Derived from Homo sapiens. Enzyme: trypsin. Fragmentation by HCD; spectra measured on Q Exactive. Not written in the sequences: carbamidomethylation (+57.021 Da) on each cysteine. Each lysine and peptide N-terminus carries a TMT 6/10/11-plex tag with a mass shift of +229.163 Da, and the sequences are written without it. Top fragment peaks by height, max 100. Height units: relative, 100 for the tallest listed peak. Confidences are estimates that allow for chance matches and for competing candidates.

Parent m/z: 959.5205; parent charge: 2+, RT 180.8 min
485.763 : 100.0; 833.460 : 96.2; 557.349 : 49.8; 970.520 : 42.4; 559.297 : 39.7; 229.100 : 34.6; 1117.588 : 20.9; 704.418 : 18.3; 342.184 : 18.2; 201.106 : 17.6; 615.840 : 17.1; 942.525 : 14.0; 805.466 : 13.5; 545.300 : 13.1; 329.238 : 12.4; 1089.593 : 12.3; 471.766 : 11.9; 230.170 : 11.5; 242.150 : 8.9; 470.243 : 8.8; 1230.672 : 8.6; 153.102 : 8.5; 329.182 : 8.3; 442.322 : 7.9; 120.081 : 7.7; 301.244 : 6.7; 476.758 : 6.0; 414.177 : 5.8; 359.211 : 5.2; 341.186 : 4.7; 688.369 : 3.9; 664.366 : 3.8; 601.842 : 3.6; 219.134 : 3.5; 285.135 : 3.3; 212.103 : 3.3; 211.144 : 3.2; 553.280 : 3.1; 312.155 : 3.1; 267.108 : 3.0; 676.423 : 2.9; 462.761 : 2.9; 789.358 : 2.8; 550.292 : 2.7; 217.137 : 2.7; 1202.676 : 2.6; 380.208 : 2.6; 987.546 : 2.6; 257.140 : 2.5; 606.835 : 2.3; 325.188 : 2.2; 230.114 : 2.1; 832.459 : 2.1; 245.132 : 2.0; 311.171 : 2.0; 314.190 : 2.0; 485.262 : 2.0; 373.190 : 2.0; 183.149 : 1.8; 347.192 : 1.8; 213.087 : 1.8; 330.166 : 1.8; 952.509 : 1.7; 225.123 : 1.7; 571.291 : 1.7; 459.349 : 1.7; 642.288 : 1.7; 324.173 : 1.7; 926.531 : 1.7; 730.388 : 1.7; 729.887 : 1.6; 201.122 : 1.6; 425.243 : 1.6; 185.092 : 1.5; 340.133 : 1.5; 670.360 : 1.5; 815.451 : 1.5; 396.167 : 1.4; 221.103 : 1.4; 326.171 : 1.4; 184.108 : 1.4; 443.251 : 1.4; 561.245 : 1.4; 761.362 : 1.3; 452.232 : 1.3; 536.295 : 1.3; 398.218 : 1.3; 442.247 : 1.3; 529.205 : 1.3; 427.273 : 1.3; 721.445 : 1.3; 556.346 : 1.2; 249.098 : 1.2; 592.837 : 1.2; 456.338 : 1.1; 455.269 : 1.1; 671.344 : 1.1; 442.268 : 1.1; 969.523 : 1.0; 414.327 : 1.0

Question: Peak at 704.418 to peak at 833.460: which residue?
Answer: The spacing of 129.042 matches glutamate (E), whose residue mass is 129.043.

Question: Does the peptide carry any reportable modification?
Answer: None.

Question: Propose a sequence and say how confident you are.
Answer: VLDFEHFLPMLQTV
Confidence in the match: 99%

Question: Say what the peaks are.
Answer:
y2	219.134
y3	347.192
y6	688.369
b1	329.238
b2	442.322
b3	557.349
b4	704.418
b5	833.460
b6	970.520
b7	1117.588
b7^2	559.297
b8	1230.672
b8^2	615.840
b9^2	664.366
b10^2	729.887
y2-H2O	201.122
y3-H2O	329.182
y3-NH3	330.166
y4-H2O	442.268
y4-NH3	443.251
y6-H2O	670.360
y6-NH3	671.344
b5-H2O	815.451
b6-H2O	952.509
b7-H2O^2	550.292
b8-H2O^2	606.835
a1	301.244
a2	414.327
a4	676.423
a5	805.466
a6	942.525
a7	1089.593
a8	1202.676
internal LP-CO	183.149
internal PM-CO	201.106
internal LP	211.144
internal QT-H2O	212.103
internal ML-CO	217.137
internal PM	229.100
internal QT	230.114
internal LQ	242.150
internal ML	245.132
internal EH-H2O	249.098
internal HF-CO	257.140
internal EH	267.108
internal HF	285.135
internal LPM	342.184
internal MLQ	373.190
internal FEH-H2O	396.167
internal HFL	398.218
internal FEH	414.177
internal LPML	455.269
internal PMLQ	470.243
internal DFEH	529.205
internal FEHF	561.245
internal PMLQT	571.291
immonium F	120.081
whole tag	230.170
b10^2 isotope	730.388

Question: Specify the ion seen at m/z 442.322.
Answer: m/z 442.322 is assigned as b2, that is, the first 2 residues (VL), charge 1+.

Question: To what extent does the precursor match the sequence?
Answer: Calculated m/z: 959.5209; error: -0.4 ppm.